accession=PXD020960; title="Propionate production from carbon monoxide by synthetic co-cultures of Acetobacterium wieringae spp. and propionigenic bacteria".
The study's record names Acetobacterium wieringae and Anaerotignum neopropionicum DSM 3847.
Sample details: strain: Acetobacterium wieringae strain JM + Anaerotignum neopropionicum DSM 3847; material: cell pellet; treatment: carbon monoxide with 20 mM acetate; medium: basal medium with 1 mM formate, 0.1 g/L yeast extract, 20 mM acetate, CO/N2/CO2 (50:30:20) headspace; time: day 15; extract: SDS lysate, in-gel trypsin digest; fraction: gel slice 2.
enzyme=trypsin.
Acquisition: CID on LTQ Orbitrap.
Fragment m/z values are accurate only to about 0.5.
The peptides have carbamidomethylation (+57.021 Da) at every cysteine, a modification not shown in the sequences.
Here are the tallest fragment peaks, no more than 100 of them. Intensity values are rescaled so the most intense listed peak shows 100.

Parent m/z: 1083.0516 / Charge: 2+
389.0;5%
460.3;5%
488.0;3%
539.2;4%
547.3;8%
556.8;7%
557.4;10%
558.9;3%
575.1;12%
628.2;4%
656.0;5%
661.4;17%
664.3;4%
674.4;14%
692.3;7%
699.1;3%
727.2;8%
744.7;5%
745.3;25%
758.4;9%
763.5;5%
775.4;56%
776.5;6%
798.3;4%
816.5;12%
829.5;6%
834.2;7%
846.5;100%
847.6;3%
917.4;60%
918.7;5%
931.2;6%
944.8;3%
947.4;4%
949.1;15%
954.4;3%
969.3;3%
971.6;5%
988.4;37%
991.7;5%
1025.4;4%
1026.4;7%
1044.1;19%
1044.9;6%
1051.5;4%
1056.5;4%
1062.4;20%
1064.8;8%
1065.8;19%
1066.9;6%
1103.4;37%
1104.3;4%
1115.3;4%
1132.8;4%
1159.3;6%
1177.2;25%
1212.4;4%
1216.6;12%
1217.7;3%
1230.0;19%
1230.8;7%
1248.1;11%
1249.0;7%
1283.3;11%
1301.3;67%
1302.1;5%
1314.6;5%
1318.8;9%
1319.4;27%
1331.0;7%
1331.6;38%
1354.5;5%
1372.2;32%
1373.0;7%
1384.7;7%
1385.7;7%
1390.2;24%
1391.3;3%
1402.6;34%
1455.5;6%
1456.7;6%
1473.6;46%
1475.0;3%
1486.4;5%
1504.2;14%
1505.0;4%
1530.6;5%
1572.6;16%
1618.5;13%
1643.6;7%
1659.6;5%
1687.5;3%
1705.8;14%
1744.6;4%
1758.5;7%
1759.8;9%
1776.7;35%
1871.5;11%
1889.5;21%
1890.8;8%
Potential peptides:
* SVSFTAVAADLDAAANNSALEK [90%]
Theoretical neutral mass: 2164.0648 Da | Matched intensity: 61% | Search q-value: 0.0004 | Taxon: Anaerotignum neopropionicum | Precursor neutral mass: 2164.089 Da | Order not fixed by the main ion series: S1-F4, E21-K22
Interpreted peaks: 389.0 -> y3; 460.3 -> y4; 547.3 -> y5; 575.1 -> b6-H2O; 661.4 -> y6; 664.3 -> a7; 674.4 -> b7-H2O; 692.3 -> b7; 745.3 -> b8-H2O; 775.4 -> y7; 776.5 -> y7 isotope; 816.5 -> b9-H2O; 834.2 -> b9; 846.5 -> y8; 847.6 -> y8 isotope; 917.4 -> y9; 931.2 -> b10-H2O; 949.1 -> b10; 988.4 -> y10; 1062.4 -> b11; 1103.4 -> y11; 1104.3 -> y11 isotope; 1159.3 -> b12-H2O; 1177.2 -> b12; 1216.6 -> y12; 1217.7 -> y12 isotope; 1314.6 -> y13-NH3; 1319.4 -> b14; 1331.6 -> y13; 1402.6 -> y14; 1455.5 -> y15-H2O; 1473.6 -> y15; 1572.6 -> y16; 1618.5 -> b17; 1643.6 -> y17; 1705.8 -> b18; 1744.6 -> y18; 1759.8 -> b19-NH3; 1776.7 -> b19; 1889.5 -> b20